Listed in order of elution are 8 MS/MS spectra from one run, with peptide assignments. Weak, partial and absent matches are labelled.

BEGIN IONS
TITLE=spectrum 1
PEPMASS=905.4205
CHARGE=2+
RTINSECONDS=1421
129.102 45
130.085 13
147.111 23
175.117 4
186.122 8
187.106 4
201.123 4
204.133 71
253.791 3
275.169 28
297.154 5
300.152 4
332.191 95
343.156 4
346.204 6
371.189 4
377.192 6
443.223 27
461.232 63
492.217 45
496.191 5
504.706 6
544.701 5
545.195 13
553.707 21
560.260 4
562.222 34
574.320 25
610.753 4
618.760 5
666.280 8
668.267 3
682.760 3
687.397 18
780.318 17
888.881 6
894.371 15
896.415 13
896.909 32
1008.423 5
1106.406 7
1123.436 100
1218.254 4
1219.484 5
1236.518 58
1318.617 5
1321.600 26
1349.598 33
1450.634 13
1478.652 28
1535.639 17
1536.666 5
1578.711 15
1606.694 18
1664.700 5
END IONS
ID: [Carbamidomethyl]-RYDSSNNNDLIEGAGK
Estimated confidence: toss-up
Other possibilities: RYD[Carbamidomethyl]SSNNNDLIEGAGK [long shot]
Positional isomers that this scan does not fully resolve.
Matched peaks (first sequence): {"b9": 1123.44, "y4": 332.19, "y2": 204.13, "y5": 461.23, "b10": 1236.52, "y1-H2O": 129.10, "b3": 492.22, "b9^2+": 562.22, "b11": 1349.60, "precursor-NH3^2+": 896.91, "y3": 275.17, "b12": 1478.65, "y5-H2O": 443.22, "a11": 1321.60, "y6": 574.32, "y1": 147.11, "b9-NH3^2+": 553.71, "y7": 687.40, "b14": 1606.69, "b6": 780.32, "b13": 1535.64, "y15-H2O": 1578.71, "b7": 894.37, "y1-NH3": 130.09, "precursor-H2O^2+": 896.42, "y2-H2O": 186.12, "b5": 666.28, "b9-NH3": 1106.41, "b8^2+": 504.71, "b2": 377.19, "b10^2+": 618.76, "b8": 1008.42, "b10-NH3": 1219.48, "b8-NH3^2+": 496.19, "y13": 1318.62, "y2-NH3": 187.11, "internal IEG": 300.15, "internal IEGA": 371.19}

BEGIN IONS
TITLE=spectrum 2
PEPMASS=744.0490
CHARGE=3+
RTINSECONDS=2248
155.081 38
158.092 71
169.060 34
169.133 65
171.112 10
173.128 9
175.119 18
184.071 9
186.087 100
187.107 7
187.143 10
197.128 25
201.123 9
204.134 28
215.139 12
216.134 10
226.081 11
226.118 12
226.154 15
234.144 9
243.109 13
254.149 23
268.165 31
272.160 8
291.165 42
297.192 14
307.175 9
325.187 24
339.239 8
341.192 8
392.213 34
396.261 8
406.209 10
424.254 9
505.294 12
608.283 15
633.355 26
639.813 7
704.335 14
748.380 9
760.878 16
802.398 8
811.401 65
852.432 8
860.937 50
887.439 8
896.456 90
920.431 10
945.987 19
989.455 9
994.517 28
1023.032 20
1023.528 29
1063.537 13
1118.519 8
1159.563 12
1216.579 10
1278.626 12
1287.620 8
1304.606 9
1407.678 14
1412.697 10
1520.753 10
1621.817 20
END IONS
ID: unidentified

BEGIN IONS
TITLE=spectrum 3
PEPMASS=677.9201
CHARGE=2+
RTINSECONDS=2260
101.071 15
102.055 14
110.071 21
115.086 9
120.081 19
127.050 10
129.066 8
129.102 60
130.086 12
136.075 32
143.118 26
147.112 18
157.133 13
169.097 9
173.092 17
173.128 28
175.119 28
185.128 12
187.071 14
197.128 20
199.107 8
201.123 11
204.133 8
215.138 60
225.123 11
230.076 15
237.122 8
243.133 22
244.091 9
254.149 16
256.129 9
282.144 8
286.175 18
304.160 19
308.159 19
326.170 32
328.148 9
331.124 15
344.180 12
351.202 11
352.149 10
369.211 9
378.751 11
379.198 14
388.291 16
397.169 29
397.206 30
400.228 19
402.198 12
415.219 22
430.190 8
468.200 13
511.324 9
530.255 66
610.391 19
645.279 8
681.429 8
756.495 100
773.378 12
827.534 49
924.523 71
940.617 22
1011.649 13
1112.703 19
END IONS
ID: EITALAPASIK[Methyl]VK
Estimated confidence: very likely
Matched peaks: {"y7": 756.50, "y1-H2O": 129.10, "a2": 215.14, "y8": 827.53, "b3-H2O": 326.17, "b4-H2O": 397.21, "b2": 243.13, "b4": 415.22, "y9": 940.62, "internal PASIK[Methyl]V": 610.39, "y11": 1112.70, "internal ITA": 286.18, "y1": 147.11, "y3": 388.29, "a1": 102.06, "y10": 1011.65, "b3": 344.18, "y1-NH3": 130.09, "y7^2+": 378.75, "b2-H2O": 225.12, "internal PAS": 256.13, "internal PASI": 369.21, "internal PASIK[Methyl]": 511.32}

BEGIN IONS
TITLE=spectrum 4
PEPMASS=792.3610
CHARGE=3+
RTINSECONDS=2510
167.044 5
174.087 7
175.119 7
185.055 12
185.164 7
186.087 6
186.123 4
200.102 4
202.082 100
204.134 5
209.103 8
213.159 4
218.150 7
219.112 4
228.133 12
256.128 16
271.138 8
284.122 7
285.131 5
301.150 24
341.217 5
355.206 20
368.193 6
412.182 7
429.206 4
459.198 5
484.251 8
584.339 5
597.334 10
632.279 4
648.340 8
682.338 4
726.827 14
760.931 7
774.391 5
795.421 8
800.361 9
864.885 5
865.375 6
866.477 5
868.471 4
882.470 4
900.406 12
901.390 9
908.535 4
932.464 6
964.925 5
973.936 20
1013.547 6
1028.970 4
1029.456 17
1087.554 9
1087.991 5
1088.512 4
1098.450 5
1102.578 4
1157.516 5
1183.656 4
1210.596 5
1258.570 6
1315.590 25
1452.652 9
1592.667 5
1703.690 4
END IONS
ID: SNVQFAEFHGTC[Carbamidomethyl]DD[Carbamidomethyl]ILEHAK
Estimated confidence: likely
Other possibilities: SNVQFAEFHGTC[Carbamidomethyl]D[Carbamidomethyl]DILEHAK [long shot]
Positional isomers that this scan does not fully resolve.
Matched peaks (first sequence): {"b2": 202.08, "y11": 1315.59, "b3": 301.15, "y16^2+": 973.94, "y3": 355.21, "y17-NH3^2+": 1029.46, "y12^2+": 726.83, "y15^2+": 900.41, "internal VQ": 228.13, "b2-NH3": 185.06, "y5": 597.33, "y13^2+": 800.36, "y12": 1452.65, "internal HA": 209.10, "y4": 484.25, "b3-NH3": 284.12, "y2": 218.15, "b4-NH3": 412.18, "a2": 174.09, "y10": 1258.57, "y14^2+": 864.89, "internal FH": 285.13, "y9": 1157.52, "y16-H2O^2+": 964.93, "y7": 882.47, "y17-H2O^2+": 1028.97, "internal FA": 219.11, "b4": 429.21}

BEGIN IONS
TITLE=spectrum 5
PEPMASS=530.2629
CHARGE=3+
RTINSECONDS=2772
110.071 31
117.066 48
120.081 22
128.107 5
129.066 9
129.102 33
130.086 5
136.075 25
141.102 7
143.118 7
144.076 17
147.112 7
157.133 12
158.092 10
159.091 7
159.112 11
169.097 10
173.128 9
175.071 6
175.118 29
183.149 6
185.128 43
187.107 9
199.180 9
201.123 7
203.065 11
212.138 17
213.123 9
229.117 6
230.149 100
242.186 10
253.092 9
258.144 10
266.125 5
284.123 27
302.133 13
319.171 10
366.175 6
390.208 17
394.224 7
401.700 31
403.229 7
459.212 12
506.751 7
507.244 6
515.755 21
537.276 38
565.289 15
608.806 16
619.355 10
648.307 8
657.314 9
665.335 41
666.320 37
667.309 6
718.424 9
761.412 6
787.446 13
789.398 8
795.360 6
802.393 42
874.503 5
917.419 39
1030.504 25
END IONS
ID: [Carbamidomethyl]-SLDSVLDHQFASGR
Estimated confidence: likely
Matched peaks: {"a2": 230.15, "a1": 117.07, "y7": 802.39, "y6": 665.34, "y8": 917.42, "y5": 537.28, "y12^2+": 666.32, "y7^2+": 401.70, "immonium H": 110.07, "y1": 175.12, "internal DSV-H2O": 284.12, "y9": 1030.50, "immonium F": 120.08, "y9^2+": 515.76, "y4": 390.21, "y11^2+": 608.81, "y10^2+": 565.29, "internal DSV": 302.13, "y8^2+": 459.21, "internal DS": 203.07, "internal SV-CO": 159.11, "internal SV-H2O": 169.10, "b2": 258.14, "y1-NH3": 158.09, "y3": 319.17, "internal DH": 253.09, "y12-H2O^2+": 657.31, "internal SV": 187.11, "y6-NH3": 648.31, "internal LD-CO": 201.12, "y9-H2O^2+": 506.75, "internal LD": 229.12, "y9-NH3^2+": 507.24, "internal DS-CO": 175.07, "internal LDH": 366.18, "internal HQ": 266.13}

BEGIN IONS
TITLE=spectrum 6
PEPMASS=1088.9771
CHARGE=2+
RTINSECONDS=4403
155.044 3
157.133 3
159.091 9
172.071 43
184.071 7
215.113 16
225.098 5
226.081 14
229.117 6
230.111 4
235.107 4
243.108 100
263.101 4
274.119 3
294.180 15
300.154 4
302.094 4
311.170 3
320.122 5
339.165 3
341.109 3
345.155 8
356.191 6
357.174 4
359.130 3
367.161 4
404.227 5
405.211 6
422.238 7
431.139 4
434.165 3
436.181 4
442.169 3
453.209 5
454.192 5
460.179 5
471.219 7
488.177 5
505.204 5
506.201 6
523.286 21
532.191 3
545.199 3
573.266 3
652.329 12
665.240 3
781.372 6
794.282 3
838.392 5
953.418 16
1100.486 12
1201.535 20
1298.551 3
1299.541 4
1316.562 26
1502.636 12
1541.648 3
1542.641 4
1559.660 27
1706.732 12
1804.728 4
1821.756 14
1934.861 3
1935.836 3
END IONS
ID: NGAIDFGWDTFDE[Carbamidomethyl]ETQFK
Estimated confidence: toss-up
Other possibilities: NGAIDFGWDTFD[Carbamidomethyl]EETQFK [long shot]
Positional isomers that this scan does not fully resolve.
Matched peaks (first sequence): {"b3": 243.11, "b2": 172.07, "y12": 1559.66, "y10": 1316.56, "y4": 523.29, "y9": 1201.54, "y7": 953.42, "a3": 215.11, "y2": 294.18, "b3-NH3": 226.08, "y14": 1821.76, "y11": 1502.64, "y13": 1706.73, "y8": 1100.49, "y5": 652.33, "immonium W": 159.09, "b5": 471.22, "y3": 422.24, "y3-NH3": 405.21, "internal DFGW": 506.20, "b4": 356.19, "internal ID": 229.12, "b5-H2O": 453.21, "y3-H2O": 404.23, "internal DFG": 320.12, "internal GWDT": 460.18, "b5-NH3": 454.19, "b3-H2O": 225.10, "y6": 838.39, "internal DE[Carbamidomethyl]E": 431.14, "internal GAID": 357.17, "internal AID": 300.15, "internal TQ": 230.11, "y12-NH3": 1542.64, "internal DF-CO": 235.11, "y10-NH3": 1299.54, "y14-NH3": 1804.73, "internal DF": 263.10, "b4-NH3": 339.17, "y10-H2O": 1298.55, "b2-NH3": 155.04, "internal DE[Carbamidomethyl]ET": 532.19, "y12-H2O": 1541.65}

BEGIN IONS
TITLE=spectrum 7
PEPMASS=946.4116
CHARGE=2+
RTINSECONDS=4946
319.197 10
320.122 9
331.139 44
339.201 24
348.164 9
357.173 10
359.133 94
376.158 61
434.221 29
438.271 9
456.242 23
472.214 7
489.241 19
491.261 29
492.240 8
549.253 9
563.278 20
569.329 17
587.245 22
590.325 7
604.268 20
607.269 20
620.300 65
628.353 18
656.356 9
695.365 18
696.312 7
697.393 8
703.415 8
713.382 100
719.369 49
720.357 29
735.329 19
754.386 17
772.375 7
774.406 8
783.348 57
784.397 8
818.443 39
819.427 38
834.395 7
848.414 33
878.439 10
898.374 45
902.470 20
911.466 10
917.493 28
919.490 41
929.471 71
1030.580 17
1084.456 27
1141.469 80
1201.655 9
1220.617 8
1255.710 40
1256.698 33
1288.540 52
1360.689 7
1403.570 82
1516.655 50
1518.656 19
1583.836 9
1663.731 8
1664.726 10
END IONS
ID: [Carbamidomethyl]-NGFIDFGWDSFDDATK
Estimated confidence: toss-up
Matched peaks: {"b3-NH3": 359.13, "y12": 1403.57, "y10": 1141.47, "b3": 376.16, "y7": 783.35, "y11": 1288.54, "y13": 1516.66, "y8": 898.37, "y4": 434.22, "y9": 1084.46, "b5-NH3": 587.25, "b5": 604.27, "b4": 489.24, "y3": 319.20, "y14 M+1": 1664.73, "internal DFG": 320.12, "y5": 549.25, "a3": 348.16, "y14": 1663.73, "b4-NH3": 472.21, "y6": 696.31}

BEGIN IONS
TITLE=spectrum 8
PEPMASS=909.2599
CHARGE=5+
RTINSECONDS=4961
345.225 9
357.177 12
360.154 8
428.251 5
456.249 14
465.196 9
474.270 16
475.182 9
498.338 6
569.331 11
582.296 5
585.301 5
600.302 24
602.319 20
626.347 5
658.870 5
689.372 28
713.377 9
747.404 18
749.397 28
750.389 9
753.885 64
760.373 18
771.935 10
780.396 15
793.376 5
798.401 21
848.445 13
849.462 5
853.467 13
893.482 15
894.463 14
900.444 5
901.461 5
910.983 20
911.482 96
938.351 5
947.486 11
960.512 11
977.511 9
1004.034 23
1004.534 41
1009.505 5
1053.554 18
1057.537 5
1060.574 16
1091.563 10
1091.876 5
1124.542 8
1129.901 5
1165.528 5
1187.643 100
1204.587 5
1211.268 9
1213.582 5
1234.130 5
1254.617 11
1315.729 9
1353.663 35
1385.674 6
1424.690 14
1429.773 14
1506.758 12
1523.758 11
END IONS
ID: DLNKEPTIPFDDNSFDKVTC[Carbamidomethyl]VVSVDYLNKPLEVFQEIGR with an M+1 precursor
Estimated confidence: very likely
Matched peaks: {"y10": 1187.64, "b8": 911.48, "y17^2+ M+1": 1004.53, "y6": 749.40, "b5": 600.30, "y17^2+": 1004.03, "b7": 798.40, "y5": 602.32, "y15^2+": 910.98, "y18^2+": 1053.55, "y4": 474.27, "b8-H2O": 893.48, "b7-H2O": 780.40, "y12": 1429.77, "b8^2+": 456.25, "b8-NH3": 894.46, "y14^2+": 853.47, "y16^2+": 960.51, "y13^2+": 771.94, "y3": 345.23, "internal PFDD": 475.18, "y11": 1315.73, "y8": 977.51, "internal SVDY": 465.20, "internal PFD": 360.15, "b12": 1385.67, "y5-NH3": 585.30, "b5-H2O": 582.30}

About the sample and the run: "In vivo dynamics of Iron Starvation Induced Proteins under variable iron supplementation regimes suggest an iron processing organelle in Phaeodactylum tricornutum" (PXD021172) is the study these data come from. The analysed material came from Phaeodactylum tricornutum. The sample: material: cells. Enzyme: trypsin. The instrument in this experiment was Q Exactive Plus.